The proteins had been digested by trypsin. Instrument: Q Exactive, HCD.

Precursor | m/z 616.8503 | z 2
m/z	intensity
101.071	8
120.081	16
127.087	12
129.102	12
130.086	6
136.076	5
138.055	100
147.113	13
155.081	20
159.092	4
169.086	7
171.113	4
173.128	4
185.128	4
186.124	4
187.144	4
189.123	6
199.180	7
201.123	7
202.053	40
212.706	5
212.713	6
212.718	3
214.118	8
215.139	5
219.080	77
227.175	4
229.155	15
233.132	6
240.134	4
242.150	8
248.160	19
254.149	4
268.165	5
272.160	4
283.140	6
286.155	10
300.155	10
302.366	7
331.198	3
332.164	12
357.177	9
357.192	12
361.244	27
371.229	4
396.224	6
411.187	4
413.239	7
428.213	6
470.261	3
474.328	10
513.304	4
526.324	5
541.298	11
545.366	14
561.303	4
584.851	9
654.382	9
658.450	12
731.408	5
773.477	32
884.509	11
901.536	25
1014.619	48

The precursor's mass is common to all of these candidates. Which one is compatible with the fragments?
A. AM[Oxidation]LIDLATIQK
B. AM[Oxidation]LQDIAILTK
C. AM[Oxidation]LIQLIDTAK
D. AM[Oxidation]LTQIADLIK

The answer is B.

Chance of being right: 99%
Annotated peaks: b(2) 219.08 | y(9) 1014.62 | y(7) 773.48 | y(3) 361.24 | y(8) 901.54 | b(2)-CH4SO 155.08 | y(2) 248.16 | y(5) 545.37 | y(1) 147.11 | y(1)-H2O 129.10 | y(6) 658.45 | b(3) 332.16 | y(8)-NH3 884.51 | y(4) 474.33 | int. DIA 300.16 | precursor-CH4SO++ 584.85 | int. LQD 357.18 | imm Q 101.07 | int. DIAI 413.24 | int. QDIA 428.21 | y(1)-NH3 130.09 | b(4)-CH4SO 396.22 | b(3)-CH4SO 268.17 | int. LQDI 470.26